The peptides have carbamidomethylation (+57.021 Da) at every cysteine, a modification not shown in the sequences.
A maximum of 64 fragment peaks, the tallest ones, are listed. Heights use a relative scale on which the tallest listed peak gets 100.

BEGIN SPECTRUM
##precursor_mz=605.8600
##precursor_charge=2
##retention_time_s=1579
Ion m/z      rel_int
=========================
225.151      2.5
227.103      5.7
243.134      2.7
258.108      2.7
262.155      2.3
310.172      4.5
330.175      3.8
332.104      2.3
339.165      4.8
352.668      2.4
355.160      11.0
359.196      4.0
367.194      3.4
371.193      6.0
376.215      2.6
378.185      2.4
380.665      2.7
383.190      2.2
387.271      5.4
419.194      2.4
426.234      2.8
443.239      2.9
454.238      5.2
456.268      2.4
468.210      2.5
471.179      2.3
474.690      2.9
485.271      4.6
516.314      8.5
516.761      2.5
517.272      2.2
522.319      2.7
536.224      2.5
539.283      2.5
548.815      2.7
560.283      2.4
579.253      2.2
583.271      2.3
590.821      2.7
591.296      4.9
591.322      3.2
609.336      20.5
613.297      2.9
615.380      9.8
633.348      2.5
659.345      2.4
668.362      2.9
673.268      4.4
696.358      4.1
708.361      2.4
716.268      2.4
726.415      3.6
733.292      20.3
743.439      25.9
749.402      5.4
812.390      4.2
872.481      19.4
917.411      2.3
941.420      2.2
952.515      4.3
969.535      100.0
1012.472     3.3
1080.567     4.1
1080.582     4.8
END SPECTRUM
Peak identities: y3 387.271 | y4 516.314 | y5 615.380 | y6 743.439 | y7 872.481 | y8 969.535 | y8^2 485.271 | y6-NH3 726.415 | y8-NH3 952.515 | PE internal 227.103 | EL internal 243.134 | EQ internal 258.108 | PEQ internal 355.160 | PEQVE internal 583.271 | PEQVEL internal 696.358
Shortlist:
#1 IKPEQVELVR 0.99
Modified residues: none
Molecular formula: C54H95N15O16
Calculated mass: 1209.7081 Da
Backbone bonds with an ion: 6 of 9
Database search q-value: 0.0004
Residues the ladder does not order: I1-K2, L8-R10

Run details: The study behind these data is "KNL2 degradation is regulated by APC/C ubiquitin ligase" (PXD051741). Taxon: Arabidopsis thaliana. Recorded for this sample: extract: IgG bead affinity purification, in-gel tryptic digest. The protease here was trypsin. The mass spectrometer was maXis.